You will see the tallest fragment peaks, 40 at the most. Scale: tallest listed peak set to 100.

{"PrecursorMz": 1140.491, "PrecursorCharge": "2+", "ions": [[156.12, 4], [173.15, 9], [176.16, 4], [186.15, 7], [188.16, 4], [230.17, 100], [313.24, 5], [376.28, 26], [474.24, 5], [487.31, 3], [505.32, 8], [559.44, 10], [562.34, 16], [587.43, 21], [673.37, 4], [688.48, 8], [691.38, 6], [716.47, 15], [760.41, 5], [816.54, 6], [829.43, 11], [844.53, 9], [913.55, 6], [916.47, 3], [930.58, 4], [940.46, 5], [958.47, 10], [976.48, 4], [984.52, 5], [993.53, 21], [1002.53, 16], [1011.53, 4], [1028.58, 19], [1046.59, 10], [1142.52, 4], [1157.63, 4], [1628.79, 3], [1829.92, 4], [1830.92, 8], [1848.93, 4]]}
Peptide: (+229.16)-K(+229.16)EQS(+79.97)DES(+79.97)S(+79.97)EGEK(+229.16), 99%
Formula: C76[13C]12H148N18[15N]3O42P3; Matched intensity: 69%; Bond coverage: 8 of 11; Protein: Transcriptional regulator ATRX (Atrx, Q61687); Protein positions: 950-961; Species: Mus musculus; Neutral mass: 2278.967 Da; Order taken from the database: D5-S8
Peak identities: 230.17 = whole tag; 376.28 = y1; 487.31 = y2-H2O; 505.32 = y2; 559.44 = a1; 562.34 = y3; 587.43 = b1; 673.37 = y4-H2O; 688.48 = a2; 691.38 = y4; 716.47 = b2; 760.41 = y5-H3PO4; 816.54 = a3; 844.53 = b3; 913.55 = b4-H3PO4; 993.53 = b4-H2O; 1011.53 = b4; 1028.58 = b5-H3PO4; 1157.63 = b6-H3PO4

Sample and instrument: Origin (species): Mus musculus. Experimental condition: strain: C57BL/6J; material: pancreatic islets.